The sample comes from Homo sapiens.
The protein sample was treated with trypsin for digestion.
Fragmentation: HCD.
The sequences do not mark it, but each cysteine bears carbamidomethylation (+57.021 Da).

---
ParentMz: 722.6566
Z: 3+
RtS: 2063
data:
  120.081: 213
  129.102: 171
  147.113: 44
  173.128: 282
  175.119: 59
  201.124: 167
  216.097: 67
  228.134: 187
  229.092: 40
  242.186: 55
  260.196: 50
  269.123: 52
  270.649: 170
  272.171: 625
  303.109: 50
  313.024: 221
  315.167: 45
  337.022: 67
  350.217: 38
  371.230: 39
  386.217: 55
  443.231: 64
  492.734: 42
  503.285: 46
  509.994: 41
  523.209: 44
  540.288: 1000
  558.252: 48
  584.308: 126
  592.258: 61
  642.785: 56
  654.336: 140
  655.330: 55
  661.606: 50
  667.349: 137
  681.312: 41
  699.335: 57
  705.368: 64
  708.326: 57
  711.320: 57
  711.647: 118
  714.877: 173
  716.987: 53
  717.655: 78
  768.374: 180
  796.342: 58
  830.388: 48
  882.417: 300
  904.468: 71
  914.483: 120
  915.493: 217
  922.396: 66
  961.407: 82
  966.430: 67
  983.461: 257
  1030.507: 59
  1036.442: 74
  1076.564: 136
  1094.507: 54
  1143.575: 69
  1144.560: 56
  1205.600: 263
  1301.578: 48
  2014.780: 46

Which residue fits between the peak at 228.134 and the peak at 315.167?
Subtraction gives 87.033, which matches the residue mass of serine (S) (87.032).

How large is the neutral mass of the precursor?
2164.948 Da = 3 × (m/z − 1.00728).

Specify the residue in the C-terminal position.
Arginine [R].

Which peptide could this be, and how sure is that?
#1 LNSQDSYNNFTNNNPGNPR - 99%

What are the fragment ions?
| m/z | ion |
|---|---|
| 120.081 | immonium F |
| 175.119 | y1 |
| 216.097 | internal SQ |
| 228.134 | b2 |
| 229.092 | internal NN |
| 269.123 | internal NPG |
| 270.649 | y5++ |
| 272.171 | y2 |
| 315.167 | b3 |
| 386.217 | y3 |
| 443.231 | b4 |
| 540.288 | y5 |
| 558.252 | b5 |
| 654.336 | y6 |
| 716.987 | precursor-NH3+++ |
| 768.374 | y7 |
| 796.342 | y14-NH3++ |
| 882.417 | y8 |
| 922.396 | b8 |
| 961.407 | y17-NH3++ |
| 966.430 | y9-NH3 |
| 983.461 | y9 |
| 1036.442 | b9 |

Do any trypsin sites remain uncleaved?
It has none.

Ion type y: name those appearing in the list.
y1, y2, y3, y5, y6, y7, y8 and y9.

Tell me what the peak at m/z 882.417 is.
m/z 882.417 is assigned as y8, that is, the last 8 residues (NNNPGNPR), charge 1+.

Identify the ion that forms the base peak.
That peak, m/z 540.288, is y5: the last 5 residues (PGNPR), charge 1+.